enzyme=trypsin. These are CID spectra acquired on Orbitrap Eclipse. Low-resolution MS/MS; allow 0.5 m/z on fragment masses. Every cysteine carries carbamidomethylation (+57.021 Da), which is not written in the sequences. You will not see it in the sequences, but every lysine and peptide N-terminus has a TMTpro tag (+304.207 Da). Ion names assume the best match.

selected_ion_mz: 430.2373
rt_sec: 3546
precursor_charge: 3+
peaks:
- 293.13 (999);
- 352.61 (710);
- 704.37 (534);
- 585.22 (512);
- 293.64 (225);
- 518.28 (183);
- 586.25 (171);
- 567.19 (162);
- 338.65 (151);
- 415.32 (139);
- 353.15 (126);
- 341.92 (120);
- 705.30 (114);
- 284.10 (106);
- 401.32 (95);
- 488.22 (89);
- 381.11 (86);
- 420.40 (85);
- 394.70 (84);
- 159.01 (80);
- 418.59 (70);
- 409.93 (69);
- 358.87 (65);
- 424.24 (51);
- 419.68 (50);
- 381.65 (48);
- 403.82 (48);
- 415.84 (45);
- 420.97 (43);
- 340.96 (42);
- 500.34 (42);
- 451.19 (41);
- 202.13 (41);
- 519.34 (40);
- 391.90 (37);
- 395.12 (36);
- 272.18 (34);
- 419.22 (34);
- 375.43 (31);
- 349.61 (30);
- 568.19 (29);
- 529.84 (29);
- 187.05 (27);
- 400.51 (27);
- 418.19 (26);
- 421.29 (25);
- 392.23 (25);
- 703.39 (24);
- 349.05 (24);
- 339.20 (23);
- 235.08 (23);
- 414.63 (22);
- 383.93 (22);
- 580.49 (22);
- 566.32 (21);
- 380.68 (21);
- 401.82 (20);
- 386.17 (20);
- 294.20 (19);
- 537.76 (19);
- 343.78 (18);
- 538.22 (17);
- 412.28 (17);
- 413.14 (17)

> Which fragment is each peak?
272.18 = y2 +PR, 488.22 = y4 +SE, 585.22 = y5 +P, 293.13 = y5++, 414.63 = y7++ +GW, 518.28 = b3 +VGG, 704.37 = b4 +W, 352.61 = b4++, 284.10 = y5-H2O++, 401.32 = b5++ or y3, 159.01 = W immonium, 519.34 = b3 13C, 586.25 = y5 13C, 705.30 = b4 13C

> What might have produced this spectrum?
VGGWPSEPR (confidence 0.99)

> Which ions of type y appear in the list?
y2, y4, y5 and y7.

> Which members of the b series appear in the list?
b3 and b4.

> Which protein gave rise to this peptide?
DUF676 domain-containing protein (KY5_3666, A0A291QB45), residues 242 to 250.